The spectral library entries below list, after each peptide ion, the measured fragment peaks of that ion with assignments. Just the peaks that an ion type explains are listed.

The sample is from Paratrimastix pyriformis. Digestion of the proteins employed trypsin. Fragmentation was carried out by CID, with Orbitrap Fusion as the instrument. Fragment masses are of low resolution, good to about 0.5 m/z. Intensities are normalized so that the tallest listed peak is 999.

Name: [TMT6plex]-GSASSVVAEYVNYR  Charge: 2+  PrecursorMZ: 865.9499
346.3 98 <a2>
374.2 143 <b2>
409.3 71 <b7^2+>
417.3 78 <a3>
435.4 117 <y3-17>
445.4 131 <b3>
532.2 175 <b4>
551.3 81 <y4>
601.4 113 <b5-18>
619.3 351 <b5>
690.4 144 <a6>
700.3 131 <b6-18>
714.4 921 <y5>
718.4 653 <b6>
817.5 604 <b7>
843.5 232 <y6>
857.1 619 <parent-18^2+>
888.5 313 <b8>
914.6 406 <y7>
1013.7 500 <y8>
1017.7 999 <b9>
1112.7 210 <y9>
1180.7 295 <b10>
1199.8 281 <y10>
1280.0 290 <b11>
1286.7 267 <y11>
1357.8 177 <y12>
1394.0 172 <b12>
1444.9 143 <y13>
1556.8 86 <b13>
Assignment confidence: near certain

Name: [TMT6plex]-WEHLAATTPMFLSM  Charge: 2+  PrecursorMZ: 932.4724
609.9 114 <b9-18^2+>
682.2 134 <b3>
684.3 374 <b10^2+>
725.3 648 <y6>
726.3 95 <y6 isotope>
757.9 999 <b11^2+>
795.5 228 <b4>
814.4 980 <b12^2+>
826.4 194 <y7>
858.1 407 <b13^2+>
866.4 266 <b5>
923.5 161 <parent-18^2+>
1020.5 168 <b7-18>
1038.5 130 <b7>
1121.7 604 <b8-18>
1122.5 101 <b8-18 isotope>
1139.6 530 <b8>
1140.6 90 <b8 isotope>
1367.7 115 <b10>
Assignment confidence: near certain

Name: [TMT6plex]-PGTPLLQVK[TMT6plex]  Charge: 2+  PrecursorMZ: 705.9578
376.4 286 <y1>
384.2 126 <b2>
457.2 203 <a3 or y2-18>
475.3 152 <y2>
485.3 479 <b3>
603.5 348 <y3>
667.6 136 <a5>
697.0 682 <parent-18^2+>
716.5 115 <y4>
808.6 244 <b6>
926.8 999 <y6>
936.7 200 <b7>
1027.8 70 <y7>
1035.9 198 <b8>
1066.8 69 <y8-18>
1084.9 84 <y8>
Assignment confidence: near certain

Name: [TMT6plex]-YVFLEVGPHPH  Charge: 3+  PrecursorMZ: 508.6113
244.2 97 <y4^2+>
253.2 174 <y2>
272.6 158 <y5^2+>
322.3 340 <y6^2+>
441.3 388 <b5^2+>
443.3 99 <y8^2+>
487.2 562 <y4>
488.3 103 <y4 isotope>
490.9 181 <b6^2+>
492.2 253 <b2>
544.3 999 <y5>
545.3 116 <y5 isotope>
557.3 145 <y10-18^2+>
636.4 166 <b9^2+>
639.3 714 <b3>
640.4 155 <b3 isotope>
643.3 607 <y6>
644.5 89 <y6 isotope>
752.5 564 <b4>
772.4 256 <y7>
881.5 844 <b5>
Assignment confidence: near certain